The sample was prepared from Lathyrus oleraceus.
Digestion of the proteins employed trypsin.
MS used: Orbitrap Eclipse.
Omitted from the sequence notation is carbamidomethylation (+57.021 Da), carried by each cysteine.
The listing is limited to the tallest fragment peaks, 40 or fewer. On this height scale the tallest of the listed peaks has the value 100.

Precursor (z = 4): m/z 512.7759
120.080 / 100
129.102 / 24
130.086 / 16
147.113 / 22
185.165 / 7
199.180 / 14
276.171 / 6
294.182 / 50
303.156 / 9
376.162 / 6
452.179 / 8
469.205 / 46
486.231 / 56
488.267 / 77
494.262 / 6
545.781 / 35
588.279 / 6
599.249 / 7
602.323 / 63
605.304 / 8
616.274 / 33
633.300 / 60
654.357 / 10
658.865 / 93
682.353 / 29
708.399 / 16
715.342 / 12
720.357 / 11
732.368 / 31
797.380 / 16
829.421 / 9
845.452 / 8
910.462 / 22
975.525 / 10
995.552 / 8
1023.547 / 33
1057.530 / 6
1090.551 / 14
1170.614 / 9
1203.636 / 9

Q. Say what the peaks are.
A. [(120.080, "imm(F)"), (129.102, "y1-18"), (130.086, "y1-17"), (147.113, "y1"), (276.171, "y2-18"), (294.182, "y2"), (376.162, "int(NNF)"), (469.205, "b4-17"), (486.231, "b4"), (488.267, "y8^2"), (494.262, "y4"), (545.781, "y9^2"), (602.323, "y10^2"), (605.304, "a5"), (616.274, "b5-17"), (633.300, "b5"), (658.865, "y11^2"), (708.399, "y12^2"), (715.342, "b6-17"), (720.357, "y6"), (732.368, "b6"), (845.452, "b7"), (975.525, "y8"), (1090.551, "y9"), (1203.636, "y10")]

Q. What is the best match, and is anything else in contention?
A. KENNFVILDVRPEAEFK (0.99)